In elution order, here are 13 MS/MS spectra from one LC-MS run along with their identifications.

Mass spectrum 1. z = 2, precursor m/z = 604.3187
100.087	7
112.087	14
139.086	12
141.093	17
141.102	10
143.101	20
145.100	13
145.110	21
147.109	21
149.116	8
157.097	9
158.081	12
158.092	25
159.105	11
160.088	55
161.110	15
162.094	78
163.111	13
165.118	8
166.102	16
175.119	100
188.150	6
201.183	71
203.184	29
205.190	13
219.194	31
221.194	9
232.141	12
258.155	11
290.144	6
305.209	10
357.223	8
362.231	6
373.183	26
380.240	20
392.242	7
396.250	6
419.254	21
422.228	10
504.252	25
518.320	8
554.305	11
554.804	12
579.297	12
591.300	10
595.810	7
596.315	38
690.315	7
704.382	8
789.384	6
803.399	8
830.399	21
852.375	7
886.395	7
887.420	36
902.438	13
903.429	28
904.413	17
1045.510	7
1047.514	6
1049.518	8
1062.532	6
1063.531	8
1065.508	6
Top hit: [+304.2054]-NVADNSGAR (probable)
Peaks accounted for: 175.119 -> y1; 504.252 -> y5; 690.315 -> y7; 789.384 -> y8; 419.254 -> b1; 518.320 -> b2; 704.382 -> b4; 158.092 -> y1-NH3; 373.183 -> y4-NH3; 595.810 -> precursor-NH3++; 112.087 -> imm(R-NH3)

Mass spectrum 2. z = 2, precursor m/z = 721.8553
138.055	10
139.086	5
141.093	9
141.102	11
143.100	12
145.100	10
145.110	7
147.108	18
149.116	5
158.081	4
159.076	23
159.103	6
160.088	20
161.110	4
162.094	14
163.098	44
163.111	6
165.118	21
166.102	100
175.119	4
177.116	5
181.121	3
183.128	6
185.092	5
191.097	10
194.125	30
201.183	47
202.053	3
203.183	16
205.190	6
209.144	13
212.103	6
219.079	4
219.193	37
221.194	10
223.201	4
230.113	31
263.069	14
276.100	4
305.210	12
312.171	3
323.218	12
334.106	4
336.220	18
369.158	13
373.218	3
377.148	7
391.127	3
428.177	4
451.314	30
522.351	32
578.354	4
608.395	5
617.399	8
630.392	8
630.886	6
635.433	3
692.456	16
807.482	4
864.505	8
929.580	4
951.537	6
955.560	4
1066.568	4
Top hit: TGAM[+15.9949]DSGDGIAK[+304.2054] (confident)
Peaks accounted for: 451.314 -> y1; 522.351 -> y2; 635.433 -> y3; 692.456 -> y4; 807.482 -> y5; 864.505 -> y6; 951.537 -> y7; 1066.568 -> y8; 159.076 -> b2; 230.113 -> b3; 377.148 -> b4; 212.103 -> b3-H2O; 428.177 -> b5-CH4SO; 276.100 -> internal-GAM[+15.9949]; 334.106 -> internal-AM[+15.9949]D; 391.127 -> internal-GAM[+15.9949]D; 305.210 -> whole tag

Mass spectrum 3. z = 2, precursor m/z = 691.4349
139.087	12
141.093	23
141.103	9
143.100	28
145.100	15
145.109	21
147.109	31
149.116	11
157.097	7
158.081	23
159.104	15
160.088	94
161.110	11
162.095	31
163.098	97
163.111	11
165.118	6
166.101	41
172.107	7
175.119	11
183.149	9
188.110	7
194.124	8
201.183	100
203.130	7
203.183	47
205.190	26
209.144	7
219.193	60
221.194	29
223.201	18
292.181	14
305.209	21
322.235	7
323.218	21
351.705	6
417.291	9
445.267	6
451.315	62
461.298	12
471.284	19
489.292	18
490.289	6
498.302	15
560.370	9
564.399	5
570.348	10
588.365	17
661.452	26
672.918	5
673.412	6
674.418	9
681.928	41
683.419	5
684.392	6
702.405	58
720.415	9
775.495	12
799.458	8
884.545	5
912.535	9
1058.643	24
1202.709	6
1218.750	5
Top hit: [+304.2054]-TTVNPIK[+304.2054] selected as M+1 (probable)
Peaks accounted for: 451.315 -> y1; 564.399 -> y2; 661.452 -> y3; 775.495 -> y4; 720.415 -> b4; 489.292 -> b2-H2O; 588.365 -> b3-H2O; 702.405 -> b4-H2O; 799.458 -> b5-H2O; 912.535 -> b6-H2O; 681.928 -> precursor-H2O++; 305.209 -> whole tag

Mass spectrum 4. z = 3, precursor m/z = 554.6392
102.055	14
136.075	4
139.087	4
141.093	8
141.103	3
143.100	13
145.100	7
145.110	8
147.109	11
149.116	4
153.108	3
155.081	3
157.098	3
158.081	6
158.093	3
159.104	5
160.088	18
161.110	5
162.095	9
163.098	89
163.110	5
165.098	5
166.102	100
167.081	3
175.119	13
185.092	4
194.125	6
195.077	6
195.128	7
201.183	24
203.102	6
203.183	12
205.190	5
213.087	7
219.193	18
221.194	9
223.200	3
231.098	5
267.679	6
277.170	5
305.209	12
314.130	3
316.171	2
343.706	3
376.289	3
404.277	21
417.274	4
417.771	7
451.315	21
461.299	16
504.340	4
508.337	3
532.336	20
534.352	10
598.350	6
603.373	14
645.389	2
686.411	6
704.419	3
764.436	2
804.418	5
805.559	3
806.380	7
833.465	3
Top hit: [+304.2054]-VGAATETEM[+15.9949]K[+304.2054] selected as M+1 (confident)
Peaks accounted for: 451.315 -> y1; 598.350 -> y2; 404.277 -> b1; 461.299 -> b2; 532.336 -> b3; 603.373 -> b4; 704.419 -> b5; 833.465 -> b6; 534.352 -> y2-CH4SO; 764.436 -> y4-CH4SO; 686.411 -> b5-H2O; 504.340 -> a3; 102.055 -> imm(E); 305.209 -> whole tag

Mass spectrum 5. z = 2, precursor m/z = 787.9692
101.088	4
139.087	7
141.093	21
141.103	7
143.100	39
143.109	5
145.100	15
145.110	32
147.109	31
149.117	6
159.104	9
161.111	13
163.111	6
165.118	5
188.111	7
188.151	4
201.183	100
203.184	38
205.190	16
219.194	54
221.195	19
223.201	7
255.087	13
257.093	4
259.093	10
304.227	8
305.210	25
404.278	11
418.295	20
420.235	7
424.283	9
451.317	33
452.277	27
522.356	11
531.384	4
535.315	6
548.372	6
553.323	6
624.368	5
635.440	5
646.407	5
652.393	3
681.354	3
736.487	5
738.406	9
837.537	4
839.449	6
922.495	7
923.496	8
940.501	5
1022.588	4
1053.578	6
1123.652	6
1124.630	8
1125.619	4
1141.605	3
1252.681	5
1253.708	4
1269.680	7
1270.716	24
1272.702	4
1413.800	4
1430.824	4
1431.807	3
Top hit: [+304.2054]-FTANTTLAK[+304.2054] (confident)
Peaks accounted for: 451.317 -> y1; 522.356 -> y2; 635.440 -> y3; 736.487 -> y4; 837.537 -> y5; 1123.652 -> y8; 452.277 -> b1; 553.323 -> b2; 624.368 -> b3; 738.406 -> b4; 839.449 -> b5; 940.501 -> b6; 1053.578 -> b7; 1124.630 -> b8; 535.315 -> b2-H2O; 922.495 -> b6-H2O; 923.496 -> b6-NH3; 424.283 -> a1; 305.210 -> whole tag

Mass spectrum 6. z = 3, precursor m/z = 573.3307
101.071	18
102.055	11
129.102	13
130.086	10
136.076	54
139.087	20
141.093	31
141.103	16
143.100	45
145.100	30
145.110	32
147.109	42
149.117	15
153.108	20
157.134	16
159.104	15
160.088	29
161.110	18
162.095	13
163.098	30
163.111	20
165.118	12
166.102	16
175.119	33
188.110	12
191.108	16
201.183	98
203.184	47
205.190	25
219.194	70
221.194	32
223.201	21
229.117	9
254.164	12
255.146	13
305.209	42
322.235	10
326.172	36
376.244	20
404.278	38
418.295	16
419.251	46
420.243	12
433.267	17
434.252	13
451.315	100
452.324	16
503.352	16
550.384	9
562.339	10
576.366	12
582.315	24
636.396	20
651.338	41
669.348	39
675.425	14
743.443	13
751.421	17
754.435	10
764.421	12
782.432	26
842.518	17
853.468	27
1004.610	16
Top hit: [+304.2054]-NYSLAIDGQK[+304.2054] selected as M+1 (confident)
Peaks accounted for: 451.315 -> y1; 636.396 -> y3; 751.421 -> y4; 419.251 -> b1; 582.315 -> b2; 669.348 -> b3; 782.432 -> b4; 853.468 -> b5; 651.338 -> b3-H2O; 764.421 -> b4-H2O; 754.435 -> a4; 101.071 -> imm(Q); 136.076 -> imm(Y); 305.209 -> whole tag

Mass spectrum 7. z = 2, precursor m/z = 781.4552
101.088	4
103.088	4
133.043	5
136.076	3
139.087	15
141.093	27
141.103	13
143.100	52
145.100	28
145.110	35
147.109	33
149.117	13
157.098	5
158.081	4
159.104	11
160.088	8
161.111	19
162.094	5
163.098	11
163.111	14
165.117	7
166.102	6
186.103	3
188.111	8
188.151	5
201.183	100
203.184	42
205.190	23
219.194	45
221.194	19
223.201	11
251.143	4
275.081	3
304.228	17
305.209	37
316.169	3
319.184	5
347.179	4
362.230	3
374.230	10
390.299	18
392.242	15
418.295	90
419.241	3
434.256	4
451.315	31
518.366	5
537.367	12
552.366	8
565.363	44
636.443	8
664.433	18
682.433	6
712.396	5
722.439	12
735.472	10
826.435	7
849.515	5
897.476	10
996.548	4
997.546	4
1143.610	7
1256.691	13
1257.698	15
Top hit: [+304.2054]-LFVANC[+57.0215]TK[+304.2054] selected as M+1 (confident)
Peaks accounted for: 451.315 -> y1; 552.366 -> y2; 712.396 -> y3; 826.435 -> y4; 897.476 -> y5; 996.548 -> y6; 1143.610 -> y7; 418.295 -> b1; 565.363 -> b2; 664.433 -> b3; 735.472 -> b4; 849.515 -> b5; 390.299 -> a1; 537.367 -> a2; 636.443 -> a3; 133.043 -> imm(C(cam)); 997.546 -> y6 isotope

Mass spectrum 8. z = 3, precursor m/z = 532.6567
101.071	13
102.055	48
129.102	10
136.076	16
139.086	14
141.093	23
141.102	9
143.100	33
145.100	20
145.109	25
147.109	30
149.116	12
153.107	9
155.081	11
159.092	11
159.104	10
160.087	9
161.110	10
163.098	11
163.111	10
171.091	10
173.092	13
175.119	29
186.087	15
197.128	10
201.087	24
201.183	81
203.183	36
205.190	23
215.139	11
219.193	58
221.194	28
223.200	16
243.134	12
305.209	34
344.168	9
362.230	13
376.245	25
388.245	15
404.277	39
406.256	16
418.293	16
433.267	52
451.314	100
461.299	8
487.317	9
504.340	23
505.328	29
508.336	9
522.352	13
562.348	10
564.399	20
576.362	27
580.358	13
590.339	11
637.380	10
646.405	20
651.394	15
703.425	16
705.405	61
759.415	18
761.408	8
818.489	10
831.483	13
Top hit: [+304.2054]-VEIGQAELK[+304.2054] selected as M+1 (confident)
Peaks accounted for: 451.314 -> y1; 564.399 -> y2; 404.277 -> b1; 646.405 -> b3; 703.425 -> b4; 831.483 -> b5; 505.328 -> a2; 101.071 -> imm(Q); 102.055 -> imm(E); 305.209 -> whole tag

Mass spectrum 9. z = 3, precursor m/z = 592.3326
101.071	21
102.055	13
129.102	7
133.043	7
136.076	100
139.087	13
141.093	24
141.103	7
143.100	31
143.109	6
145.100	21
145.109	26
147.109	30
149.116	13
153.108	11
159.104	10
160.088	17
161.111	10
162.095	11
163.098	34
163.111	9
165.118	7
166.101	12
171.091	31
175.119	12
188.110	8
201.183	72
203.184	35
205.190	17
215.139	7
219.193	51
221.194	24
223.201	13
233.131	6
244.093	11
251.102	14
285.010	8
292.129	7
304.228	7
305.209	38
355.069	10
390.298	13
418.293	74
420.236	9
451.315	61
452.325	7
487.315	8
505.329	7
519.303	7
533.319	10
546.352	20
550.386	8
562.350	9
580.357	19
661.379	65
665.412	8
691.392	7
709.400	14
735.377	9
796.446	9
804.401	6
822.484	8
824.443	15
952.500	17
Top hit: [+304.2054]-LQDYQLEEK[+304.2054] selected as M+1 (confident)
Peaks accounted for: 451.315 -> y1; 580.357 -> y2; 709.400 -> y3; 822.484 -> y4; 418.293 -> b1; 546.352 -> b2; 661.379 -> b3; 824.443 -> b4; 952.500 -> b5; 562.350 -> y2-H2O; 691.392 -> y3-H2O; 390.298 -> a1; 796.446 -> a4; 101.071 -> imm(Q); 102.055 -> imm(E); 136.076 -> imm(Y); 305.209 -> whole tag

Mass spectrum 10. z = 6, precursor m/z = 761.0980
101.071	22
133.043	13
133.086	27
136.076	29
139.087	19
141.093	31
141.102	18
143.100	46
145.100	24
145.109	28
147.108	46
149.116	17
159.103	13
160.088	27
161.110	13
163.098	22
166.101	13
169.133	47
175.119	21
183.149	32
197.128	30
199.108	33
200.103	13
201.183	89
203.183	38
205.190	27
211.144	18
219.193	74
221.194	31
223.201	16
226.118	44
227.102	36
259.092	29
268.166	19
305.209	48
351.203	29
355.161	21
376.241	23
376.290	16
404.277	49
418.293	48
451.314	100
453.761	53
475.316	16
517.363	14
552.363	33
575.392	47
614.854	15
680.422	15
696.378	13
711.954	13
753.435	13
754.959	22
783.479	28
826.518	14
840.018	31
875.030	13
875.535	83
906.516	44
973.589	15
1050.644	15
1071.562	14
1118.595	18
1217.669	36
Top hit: [+304.2054]-IVSIK[+304.2054]PFN[+0.9840]GIAPVATVSSASTPQPIAQSSPVPEQTK[+304.2054] selected as M+1 (probable)
Peaks accounted for: 451.314 -> y1; 552.363 -> y2; 680.422 -> y3; 906.516 -> y5; 453.761 -> y5++; 418.293 -> b1; 517.363 -> b2; 575.392 -> b5++; 754.959 -> b8++; 783.479 -> b9++; 840.018 -> b10++; 875.535 -> b11++; 973.589 -> b13++; 268.166 -> internal-APV; 355.161 -> internal-PEQ; 101.071 -> imm(Q); 305.209 -> whole tag

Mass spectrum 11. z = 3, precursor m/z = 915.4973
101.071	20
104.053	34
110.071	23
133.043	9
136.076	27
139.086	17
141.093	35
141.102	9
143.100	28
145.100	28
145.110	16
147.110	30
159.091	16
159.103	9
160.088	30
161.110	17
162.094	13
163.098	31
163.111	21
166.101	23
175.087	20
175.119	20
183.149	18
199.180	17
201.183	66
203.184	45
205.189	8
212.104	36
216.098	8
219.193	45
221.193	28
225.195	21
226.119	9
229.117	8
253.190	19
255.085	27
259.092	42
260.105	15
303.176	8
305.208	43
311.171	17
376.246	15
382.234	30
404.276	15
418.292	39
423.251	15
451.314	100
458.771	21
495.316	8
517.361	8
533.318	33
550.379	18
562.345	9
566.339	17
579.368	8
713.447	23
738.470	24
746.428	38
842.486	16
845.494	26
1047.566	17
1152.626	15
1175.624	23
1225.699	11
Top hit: [+304.2054]-LVNDVAMQIAAC[+57.0215]PNVEYVK[+304.2054] selected as M+2 (confident)
Peaks accounted for: 451.314 -> y1; 550.379 -> y2; 713.447 -> y3; 842.486 -> y4; 1152.626 -> y7; 418.292 -> b1; 517.361 -> b2; 746.428 -> b4; 845.494 -> b5; 1047.566 -> b7; 1175.624 -> b8; 311.171 -> internal-PNV; 101.071 -> imm(Q); 104.053 -> imm(M); 133.043 -> imm(C(cam)); 136.076 -> imm(Y); 305.208 -> whole tag

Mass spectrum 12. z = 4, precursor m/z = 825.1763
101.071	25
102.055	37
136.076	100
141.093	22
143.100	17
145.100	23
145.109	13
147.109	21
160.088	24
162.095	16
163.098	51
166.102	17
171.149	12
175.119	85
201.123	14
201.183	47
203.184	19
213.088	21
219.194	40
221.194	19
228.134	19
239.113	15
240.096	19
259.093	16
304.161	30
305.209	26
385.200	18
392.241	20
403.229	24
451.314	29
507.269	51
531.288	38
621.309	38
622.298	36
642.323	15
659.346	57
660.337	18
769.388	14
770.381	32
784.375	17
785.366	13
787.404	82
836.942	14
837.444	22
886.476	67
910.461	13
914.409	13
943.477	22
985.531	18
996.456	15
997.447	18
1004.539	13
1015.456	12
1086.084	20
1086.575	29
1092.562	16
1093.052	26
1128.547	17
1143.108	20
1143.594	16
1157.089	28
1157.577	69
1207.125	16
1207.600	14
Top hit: [+304.2054]-SN[+0.9840]NYETLYILRPDLGEEVVQQQVER (probable); or [+304.2054]-SNN[+0.9840]YETLYILRPDLGEEVVQQQVER (unlikely)
Peaks accounted for under the best match: 175.119 -> y1; 304.161 -> y2; 403.229 -> y3; 531.288 -> y4; 659.346 -> y5; 787.404 -> y6; 886.476 -> y7; 985.531 -> y8; 1004.539 -> y17++; 1086.084 -> y18++; 392.241 -> b1; 507.269 -> b2; 621.309 -> b3; 784.375 -> b4; 836.942 -> b11++; 1092.562 -> b16++; 1157.089 -> b17++; 642.323 -> y5-NH3; 769.388 -> y6-H2O; 770.381 -> y6-NH3; 385.200 -> y6-H2O++; 996.456 -> b6-H2O; 997.447 -> b6-NH3; 213.088 -> internal-PD; 228.134 -> internal-VQ; 259.093 -> internal-EE; 101.071 -> imm(Q); 102.055 -> imm(E); 136.076 -> imm(Y); 305.209 -> whole tag; 837.444 -> b11++ isotope

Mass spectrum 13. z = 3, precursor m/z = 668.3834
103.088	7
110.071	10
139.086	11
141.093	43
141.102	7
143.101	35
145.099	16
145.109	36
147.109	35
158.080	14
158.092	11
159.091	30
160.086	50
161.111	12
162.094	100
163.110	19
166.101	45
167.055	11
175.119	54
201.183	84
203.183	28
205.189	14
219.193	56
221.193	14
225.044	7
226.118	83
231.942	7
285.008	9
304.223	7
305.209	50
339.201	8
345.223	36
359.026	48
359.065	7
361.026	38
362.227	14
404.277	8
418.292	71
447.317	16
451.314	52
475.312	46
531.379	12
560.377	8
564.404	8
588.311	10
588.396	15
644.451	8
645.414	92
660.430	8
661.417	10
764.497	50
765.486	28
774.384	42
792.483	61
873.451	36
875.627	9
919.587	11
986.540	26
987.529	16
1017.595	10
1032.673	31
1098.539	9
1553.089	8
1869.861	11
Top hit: [+304.2054]-GILGFPQIVWQN[+0.9840]AVR (probable); or [+304.2054]-GILGFPQIVWQ[+0.9840]NAVR (unlikely)
Peaks accounted for under the best match: 175.119 -> y1; 345.223 -> y3; 588.311 -> y5; 774.384 -> y6; 873.451 -> y7; 986.540 -> y8; 362.227 -> b1; 475.312 -> b2; 588.396 -> b3; 645.414 -> b4; 792.483 -> b5; 1017.595 -> b7; 158.092 -> y1-NH3; 447.317 -> a2; 764.497 -> a5; 339.201 -> internal-PQI; 159.091 -> imm(W); 305.209 -> whole tag

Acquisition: The biological source of the sample is Microcystis aeruginosa. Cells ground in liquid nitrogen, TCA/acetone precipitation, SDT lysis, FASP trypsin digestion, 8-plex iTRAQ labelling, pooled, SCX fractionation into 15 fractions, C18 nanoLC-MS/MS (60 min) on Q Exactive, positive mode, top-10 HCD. Sample details: strain: FACHB-905; material: cells; medium: BG-11 with varied phosphorus; time: 7 days; mixed conditions: phosphorus 5.4 mg/L (2 replicates), 0.054 mg/L (3 replicates), 0 mg/L (3 replicates); fraction: SCX fraction 7. Protease: trypsin. Tandem mass spectra were obtained on Q Exactive HF by means of HCD fragmentation.